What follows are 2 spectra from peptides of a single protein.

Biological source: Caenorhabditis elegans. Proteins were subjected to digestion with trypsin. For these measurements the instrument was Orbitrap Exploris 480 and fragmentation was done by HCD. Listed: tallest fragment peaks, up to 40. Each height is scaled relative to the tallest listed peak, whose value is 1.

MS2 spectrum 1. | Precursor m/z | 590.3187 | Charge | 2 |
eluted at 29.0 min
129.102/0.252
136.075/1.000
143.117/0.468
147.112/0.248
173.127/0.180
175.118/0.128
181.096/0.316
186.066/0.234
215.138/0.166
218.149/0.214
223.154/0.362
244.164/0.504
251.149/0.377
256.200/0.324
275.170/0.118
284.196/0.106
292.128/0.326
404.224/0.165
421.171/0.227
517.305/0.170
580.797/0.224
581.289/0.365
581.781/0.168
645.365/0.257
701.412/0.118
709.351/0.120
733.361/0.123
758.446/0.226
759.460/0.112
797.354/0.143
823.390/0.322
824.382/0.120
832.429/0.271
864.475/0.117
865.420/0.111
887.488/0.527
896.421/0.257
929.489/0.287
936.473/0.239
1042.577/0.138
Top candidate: HLEGSIADLPK
Chance of being right: 90%
Fragment matches: [(244.164, "y2"), (251.149, "b2"), (223.154, "a2"), (823.390, "b8"), (929.489, "y9"), (129.102, "y1-H2O"), (147.112, "y1"), (936.473, "b9"), (1042.577, "y10")]

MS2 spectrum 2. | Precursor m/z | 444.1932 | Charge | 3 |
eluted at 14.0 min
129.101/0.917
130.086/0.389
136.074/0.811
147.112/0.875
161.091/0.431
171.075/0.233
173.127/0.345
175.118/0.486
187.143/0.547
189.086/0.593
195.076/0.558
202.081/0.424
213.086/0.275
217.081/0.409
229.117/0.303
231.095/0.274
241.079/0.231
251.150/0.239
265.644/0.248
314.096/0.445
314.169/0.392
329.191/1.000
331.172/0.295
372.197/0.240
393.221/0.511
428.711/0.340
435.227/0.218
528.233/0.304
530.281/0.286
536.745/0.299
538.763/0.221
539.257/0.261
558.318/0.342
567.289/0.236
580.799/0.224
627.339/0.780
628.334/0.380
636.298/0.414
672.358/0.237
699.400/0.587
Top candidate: EEDTDNPHFAR
Chance of being right: 99%
Fragment matches: [(627.339, "y5"), (393.221, "y3"), (175.118, "y1"), (314.169, "y5 2+"), (428.711, "y7 2+"), (528.233, "y9-NH3 2+"), (536.745, "y9 2+"), (530.281, "y4"), (231.095, "a2"), (265.644, "y4 2+"), (241.079, "b2-H2O")]

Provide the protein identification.
Nuclear Pore complex Protein (npp-3, Q21436).